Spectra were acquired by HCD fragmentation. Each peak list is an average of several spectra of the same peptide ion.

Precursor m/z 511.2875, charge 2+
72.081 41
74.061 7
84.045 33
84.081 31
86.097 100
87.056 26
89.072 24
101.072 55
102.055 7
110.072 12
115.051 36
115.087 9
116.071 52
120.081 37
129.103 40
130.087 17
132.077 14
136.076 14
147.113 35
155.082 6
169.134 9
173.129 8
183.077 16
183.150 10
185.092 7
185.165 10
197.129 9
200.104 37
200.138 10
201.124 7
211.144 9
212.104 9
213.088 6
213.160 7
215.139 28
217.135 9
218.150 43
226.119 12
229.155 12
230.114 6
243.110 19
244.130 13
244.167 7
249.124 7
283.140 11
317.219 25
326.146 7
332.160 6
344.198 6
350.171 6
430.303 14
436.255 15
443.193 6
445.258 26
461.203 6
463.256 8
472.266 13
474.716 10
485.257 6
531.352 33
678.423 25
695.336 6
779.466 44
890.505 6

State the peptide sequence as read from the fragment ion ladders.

From precursor m/z 511.2875 and charge 2+, the neutral mass comes to 1020.560 Da.

y-ion series, C-terminus onward, starting at 19.018 (water plus a proton):
y1 147.113: +128.095 = K
y2 218.150: +71.037 = A
y3 317.219: +99.069 = V
y4 430.303: +113.084 = L/I
y5 531.352: +101.049 = T
y6 678.423: +147.071 = F
y7 779.466: +101.043 = T
Between the last y ion and the whole peptide (MH+): 242.10 = a mass that would fit N + Q

The b ladder begins at 1.007 (a proton) and is read from the N-terminus:
b 115.051: +114.044 = tentatively N, or G + G
b 243.110: +128.059 = Q

The steps fix <114.044>QTFTLVAK, where a mass stands for residues that they leave open. Each L may be isoleucine.

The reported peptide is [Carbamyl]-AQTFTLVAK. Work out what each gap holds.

Gap 114.044 -> [Carbamyl]-A (114.043)
Its calculated mass is 1020.560 Da, and the precursor gives 1020.560.

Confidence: very high, 99%
Peaks accounted for:
72.081: imm V
74.061: imm T
84.045: imm Q-NH3
84.081: imm K-NH3
86.097: imm L/I
87.056: a1
101.072: imm Q
115.051: b1
120.081: imm F
129.103: y1-H2O
130.087: y1-NH3
147.113: y1
185.165: int. LV-CO
197.129: int. TL-H2O
200.138: y2-H2O
201.124: y2-NH3
212.104: int. QT-H2O
213.160: int. LV
215.139: int. TL
218.150: y2
230.114: int. QT
243.110: b2
249.124: int. TF
317.219: y3
326.146: b3-H2O
332.160: int. TFT-H2O
350.171: int. TFT
430.303: y4
445.258: y8-H2O++
463.256: int. TFTL
531.352: y5
678.423: y6
779.466: y7
890.505: y8-NH3